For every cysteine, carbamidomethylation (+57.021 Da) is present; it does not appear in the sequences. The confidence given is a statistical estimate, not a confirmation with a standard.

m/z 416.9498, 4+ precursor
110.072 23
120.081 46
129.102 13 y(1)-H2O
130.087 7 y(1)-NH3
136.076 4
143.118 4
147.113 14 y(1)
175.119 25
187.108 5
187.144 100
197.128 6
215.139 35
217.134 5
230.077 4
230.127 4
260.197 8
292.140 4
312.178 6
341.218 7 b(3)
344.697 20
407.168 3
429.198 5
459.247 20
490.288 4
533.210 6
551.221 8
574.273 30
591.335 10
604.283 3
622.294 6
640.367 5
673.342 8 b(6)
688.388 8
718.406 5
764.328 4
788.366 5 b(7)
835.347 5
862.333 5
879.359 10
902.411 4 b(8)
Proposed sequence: NILAM[Oxidation]NDNCTQLNK
Reliability: 0.90
PTMs: oxidation on M5
Precursor mass error: +2.6 ppm
Share of listed intensity explained: 12%
Backbone bonds with an ion: 5 of 13
Source protein: SFRICE_007223 (SFRICE_007223, A0A2H1VJ85)
Protein's organism: Spodoptera frugiperda
Observed mass: 1663.770 Da
Stretches of unproven order: N1-L3, A4-N6, C9-N13

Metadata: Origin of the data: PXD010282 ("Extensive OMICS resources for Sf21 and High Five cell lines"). The study's record names Spodoptera frugiperda and Trichoplusia ni. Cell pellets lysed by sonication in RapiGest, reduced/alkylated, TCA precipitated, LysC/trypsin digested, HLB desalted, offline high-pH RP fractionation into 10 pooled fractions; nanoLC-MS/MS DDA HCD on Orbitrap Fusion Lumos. Sample details: strain: Sf21; material: cells; extract: tryptic peptides, high pH reversed-phase prefractionated; method: MaxQuant Andromeda peak list, HCD FTMS. Proteins were digested with trypsin. The software merged each recognised isotope cluster into one peak at charge 1.